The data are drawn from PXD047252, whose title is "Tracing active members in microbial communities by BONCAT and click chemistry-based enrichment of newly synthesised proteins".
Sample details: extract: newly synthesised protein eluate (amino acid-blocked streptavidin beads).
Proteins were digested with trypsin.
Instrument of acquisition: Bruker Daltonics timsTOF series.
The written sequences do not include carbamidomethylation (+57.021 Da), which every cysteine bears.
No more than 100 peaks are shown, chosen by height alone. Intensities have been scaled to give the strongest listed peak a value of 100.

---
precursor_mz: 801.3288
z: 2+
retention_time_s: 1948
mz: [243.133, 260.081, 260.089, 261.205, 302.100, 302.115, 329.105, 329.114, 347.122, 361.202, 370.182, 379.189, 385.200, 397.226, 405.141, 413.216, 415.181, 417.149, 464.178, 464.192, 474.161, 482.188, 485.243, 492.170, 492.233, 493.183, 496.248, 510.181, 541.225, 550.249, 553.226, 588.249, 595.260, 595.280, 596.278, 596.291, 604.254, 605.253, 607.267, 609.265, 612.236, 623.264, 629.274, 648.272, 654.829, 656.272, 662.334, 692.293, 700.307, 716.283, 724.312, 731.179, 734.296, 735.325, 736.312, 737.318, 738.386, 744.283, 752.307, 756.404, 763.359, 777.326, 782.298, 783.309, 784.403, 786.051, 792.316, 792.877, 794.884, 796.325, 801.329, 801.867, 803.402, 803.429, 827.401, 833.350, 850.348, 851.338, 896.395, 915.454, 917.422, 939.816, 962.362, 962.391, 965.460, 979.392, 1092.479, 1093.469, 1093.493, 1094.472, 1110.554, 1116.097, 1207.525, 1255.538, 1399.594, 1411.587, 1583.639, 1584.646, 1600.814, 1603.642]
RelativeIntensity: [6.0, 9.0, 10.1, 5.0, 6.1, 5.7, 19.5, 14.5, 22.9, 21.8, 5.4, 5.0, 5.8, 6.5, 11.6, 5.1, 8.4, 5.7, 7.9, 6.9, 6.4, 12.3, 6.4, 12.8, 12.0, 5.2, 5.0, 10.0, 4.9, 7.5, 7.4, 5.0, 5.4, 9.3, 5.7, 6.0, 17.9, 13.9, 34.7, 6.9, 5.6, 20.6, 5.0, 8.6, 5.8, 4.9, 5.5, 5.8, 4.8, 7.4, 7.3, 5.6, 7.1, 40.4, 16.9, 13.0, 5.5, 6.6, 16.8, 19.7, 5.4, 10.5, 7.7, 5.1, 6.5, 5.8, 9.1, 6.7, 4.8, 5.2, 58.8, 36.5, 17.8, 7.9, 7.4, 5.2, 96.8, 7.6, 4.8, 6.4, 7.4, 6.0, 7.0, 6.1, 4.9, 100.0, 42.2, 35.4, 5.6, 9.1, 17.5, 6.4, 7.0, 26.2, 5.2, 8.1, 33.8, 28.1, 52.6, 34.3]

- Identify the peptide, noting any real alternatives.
  * SDGSYLEDQDMWR [confident]

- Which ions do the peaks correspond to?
  361.20 y2 +WR, 492.23 y3 +M, 607.27 y4 +D, 735.33 y5 +Q, 850.35 y6 +D, 979.39 y7 +E, 1092.48 y8 +L, 1255.54 y9 +Y, 1399.59 y11 +GS, 700.31 y11 2+, 260.09 b3 +SDG, 347.12 b4 +S, 510.18 b5 +Y, 623.26 b6 +L, 752.31 b7 +E, 962.36 y7-NH3, 329.11 b4-H2O, 492.17 b5-H2O, 734.30 b7-H2O, 482.19 a5, 724.31 a7, 792.32 p-H2O 2+, 801.33 p 2+, 243.13 internal LE